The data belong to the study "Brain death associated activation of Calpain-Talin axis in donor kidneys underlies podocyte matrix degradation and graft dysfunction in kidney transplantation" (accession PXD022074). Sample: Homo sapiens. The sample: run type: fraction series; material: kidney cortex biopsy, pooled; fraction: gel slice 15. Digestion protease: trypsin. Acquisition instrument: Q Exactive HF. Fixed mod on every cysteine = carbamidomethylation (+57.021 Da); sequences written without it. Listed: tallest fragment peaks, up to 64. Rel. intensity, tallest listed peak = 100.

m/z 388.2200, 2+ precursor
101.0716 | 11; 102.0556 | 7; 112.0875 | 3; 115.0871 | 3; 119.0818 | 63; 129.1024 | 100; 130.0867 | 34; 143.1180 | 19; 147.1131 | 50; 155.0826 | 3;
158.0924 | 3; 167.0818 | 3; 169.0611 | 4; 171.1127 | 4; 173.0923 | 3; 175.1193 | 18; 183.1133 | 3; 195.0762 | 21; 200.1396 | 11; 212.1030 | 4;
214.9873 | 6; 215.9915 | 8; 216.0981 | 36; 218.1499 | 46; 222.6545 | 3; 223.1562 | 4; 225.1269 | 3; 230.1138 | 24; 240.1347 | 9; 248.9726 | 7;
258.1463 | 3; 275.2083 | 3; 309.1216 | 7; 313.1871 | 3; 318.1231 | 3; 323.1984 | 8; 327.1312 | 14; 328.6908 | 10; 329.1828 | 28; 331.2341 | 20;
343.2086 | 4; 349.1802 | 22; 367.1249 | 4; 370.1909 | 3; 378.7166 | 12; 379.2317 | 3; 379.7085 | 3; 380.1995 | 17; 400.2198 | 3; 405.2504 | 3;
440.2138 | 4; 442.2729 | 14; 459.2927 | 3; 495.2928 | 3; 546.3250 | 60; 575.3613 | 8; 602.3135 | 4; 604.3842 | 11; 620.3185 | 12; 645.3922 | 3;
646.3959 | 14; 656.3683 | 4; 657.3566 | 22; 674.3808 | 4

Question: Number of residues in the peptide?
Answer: A total of 7 residues.

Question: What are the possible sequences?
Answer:
1) TQSQLAK | 0.99

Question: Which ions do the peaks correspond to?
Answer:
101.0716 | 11 imm(Q); 102.0556 | 7 none; 112.0875 | 3 none; 115.0871 | 3 none; 119.0818 | 63 none; 129.1024 | 100 y1-H2O+; 130.0867 | 34 y1-NH3+; 143.1180 | 19 none; 147.1131 | 50 y1+; 155.0826 | 3 none;
158.0924 | 3 none; 167.0818 | 3 none; 169.0611 | 4 none; 171.1127 | 4 none; 173.0923 | 3 none; 175.1193 | 18 none; 183.1133 | 3 none; 195.0762 | 21 none; 200.1396 | 11 y2-H2O+; 212.1030 | 4 b2-H2O+;
214.9873 | 6 none; 215.9915 | 8 none; 216.0981 | 36 none; 218.1499 | 46 y2+; 222.6545 | 3 none; 223.1562 | 4 none; 225.1269 | 3 none; 230.1138 | 24 b2+; 240.1347 | 9 none; 248.9726 | 7 none;
258.1463 | 3 none; 275.2083 | 3 none; 309.1216 | 7 none; 313.1871 | 3 QLA internal; 318.1231 | 3 none; 323.1984 | 8 none; 327.1312 | 14 none; 328.6908 | 10 y6-H2O++; 329.1828 | 28 y6-NH3++; 331.2341 | 20 y3+;
343.2086 | 4 none; 349.1802 | 22 none; 367.1249 | 4 none; 370.1909 | 3 none; 378.7166 | 12 none; 379.2317 | 3 none; 379.7085 | 3 precursor-NH3++; 380.1995 | 17 none; 400.2198 | 3 SQLA internal; 405.2504 | 3 none;
440.2138 | 4 none; 442.2729 | 14 none; 459.2927 | 3 y4+; 495.2928 | 3 none; 546.3250 | 60 y5+; 575.3613 | 8 none; 602.3135 | 4 none; 604.3842 | 11 none; 620.3185 | 12 none; 645.3922 | 3 none;
646.3959 | 14 none; 656.3683 | 4 y6-H2O+; 657.3566 | 22 y6-NH3+; 674.3808 | 4 y6+

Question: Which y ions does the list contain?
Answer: y1, y2, y3, y4, y5 and y6.

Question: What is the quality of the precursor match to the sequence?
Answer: +2.4 ppm, based on a calculated m/z of 388.2191.